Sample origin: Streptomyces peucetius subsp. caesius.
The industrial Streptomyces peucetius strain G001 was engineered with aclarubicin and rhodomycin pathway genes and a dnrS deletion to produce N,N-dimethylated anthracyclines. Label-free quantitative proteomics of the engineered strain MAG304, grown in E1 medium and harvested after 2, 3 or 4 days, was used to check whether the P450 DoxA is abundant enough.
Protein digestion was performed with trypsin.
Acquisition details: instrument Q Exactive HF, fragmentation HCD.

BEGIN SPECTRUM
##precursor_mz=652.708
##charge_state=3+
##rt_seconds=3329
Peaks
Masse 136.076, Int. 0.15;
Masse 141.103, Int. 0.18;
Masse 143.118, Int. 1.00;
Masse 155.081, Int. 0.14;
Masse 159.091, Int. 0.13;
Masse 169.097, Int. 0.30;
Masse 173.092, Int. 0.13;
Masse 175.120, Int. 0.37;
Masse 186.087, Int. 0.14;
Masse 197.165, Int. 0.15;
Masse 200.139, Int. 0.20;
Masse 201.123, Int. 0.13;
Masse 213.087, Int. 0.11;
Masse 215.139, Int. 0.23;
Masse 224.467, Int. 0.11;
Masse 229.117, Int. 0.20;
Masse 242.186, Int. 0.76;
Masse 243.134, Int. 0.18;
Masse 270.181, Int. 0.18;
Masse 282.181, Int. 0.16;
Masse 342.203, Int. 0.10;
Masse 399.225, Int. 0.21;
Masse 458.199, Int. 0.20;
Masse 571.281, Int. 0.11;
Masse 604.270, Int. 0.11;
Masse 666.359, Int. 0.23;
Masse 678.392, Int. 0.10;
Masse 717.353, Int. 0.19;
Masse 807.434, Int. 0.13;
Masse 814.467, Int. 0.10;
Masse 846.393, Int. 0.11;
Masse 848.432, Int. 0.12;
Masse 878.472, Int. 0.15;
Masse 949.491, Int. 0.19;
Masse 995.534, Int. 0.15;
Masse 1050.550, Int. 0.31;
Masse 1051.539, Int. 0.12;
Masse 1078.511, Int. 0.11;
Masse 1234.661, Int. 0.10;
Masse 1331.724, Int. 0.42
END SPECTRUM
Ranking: {"(+57.02)-LVELIPALTTSEETVKR": "likely, 65%"}
Neutral mass: 1955.102 Da
Marked peaks: 143.118 a1; 242.186 a2; 1331.724 y12; 175.120 y1; 1050.550 y9; 169.097 int PA; 666.359 y12++; 215.139 int LT; 399.225 b3; 229.117 int VE; 949.491 y8; 270.181 b2; 141.103 int PA-CO; 243.134 int EL; 282.181 int IPA; 201.123 int TV; 848.432 y7; 342.203 int VEL; 1234.661 y11